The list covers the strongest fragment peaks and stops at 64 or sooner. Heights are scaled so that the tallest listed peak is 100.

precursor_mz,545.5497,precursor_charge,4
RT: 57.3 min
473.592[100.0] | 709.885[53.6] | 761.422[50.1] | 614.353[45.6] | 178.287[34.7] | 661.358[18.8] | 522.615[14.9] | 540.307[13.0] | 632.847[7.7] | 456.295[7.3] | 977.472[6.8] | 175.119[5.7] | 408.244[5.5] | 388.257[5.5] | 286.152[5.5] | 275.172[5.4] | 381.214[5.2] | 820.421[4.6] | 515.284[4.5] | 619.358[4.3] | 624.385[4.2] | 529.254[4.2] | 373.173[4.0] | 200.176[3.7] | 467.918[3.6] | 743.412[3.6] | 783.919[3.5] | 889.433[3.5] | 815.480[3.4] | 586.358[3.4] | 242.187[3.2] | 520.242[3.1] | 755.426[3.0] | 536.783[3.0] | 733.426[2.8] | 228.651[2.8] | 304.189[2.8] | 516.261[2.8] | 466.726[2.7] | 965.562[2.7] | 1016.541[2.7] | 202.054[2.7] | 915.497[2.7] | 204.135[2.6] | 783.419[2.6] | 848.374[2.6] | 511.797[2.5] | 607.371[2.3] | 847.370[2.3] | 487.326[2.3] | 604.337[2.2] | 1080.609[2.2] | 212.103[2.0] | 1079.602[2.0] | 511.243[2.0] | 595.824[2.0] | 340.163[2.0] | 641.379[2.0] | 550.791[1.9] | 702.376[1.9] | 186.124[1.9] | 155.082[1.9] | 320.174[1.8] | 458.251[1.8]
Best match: KLN(deam)SAVFPGGQGGPLMHVIAGK (confidence 95%)
Mods: deamidation on N3
Molecular formula: C98H159N27O27S
Theoretical neutral mass: 2178.1619 Da
Share of listed intensity explained: 75%
Protein match: Serine hydroxymethyltransferase (glyA, Q8XA55)
Location: 251-272
Organism: Escherichia coli
Precursor neutral mass: 2178.170 Da
Order not fixed by the main ion series: K1-L2, N3-A5, P14-L15, G21-K22
Fragment assignments:
* 473.592 = y15+++
* 709.885 = y15++
* 761.422 = b7+
* 614.353 = b6+
* 661.358 = y14++
* 522.615 = y16+++
* 540.307 = y11++
* 632.847 = y13++
* 388.257 = y4+
* 275.172 = y3+
* 381.214 = b7++
* 515.284 = b5+
* 624.385 = y6+
* 373.173 = int N(deam)SAV
* 743.412 = b7-H2O+
* 783.919 = y16++ iso1
* 586.358 = a6+
* 242.187 = b2+
* 755.426 = y7+
* 733.426 = a7+
* 965.562 = y9+
* 915.497 = b9+
* 204.135 = y2+
* 783.419 = y16++
* 511.797 = y10++
* 487.326 = y5+
* 604.337 = y12++
* 1080.609 = y11+ iso1
* 212.103 = int PGG
* 1079.602 = y11+
* 595.824 = y12-NH3++
* 340.163 = int PGGQ
* 550.791 = b11++
* 186.124 = y2-H2O+
* 155.082 = int PG
* 458.251 = b9++

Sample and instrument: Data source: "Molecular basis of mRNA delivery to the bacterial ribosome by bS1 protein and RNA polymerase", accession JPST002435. The sample material stems from Escherichia coli. Recorded for this sample: fraction: peptide SEC fraction 8. Digestion was done with trypsin. The instrument was Orbitrap Fusion Lumos, and the fragmentation method was HCD.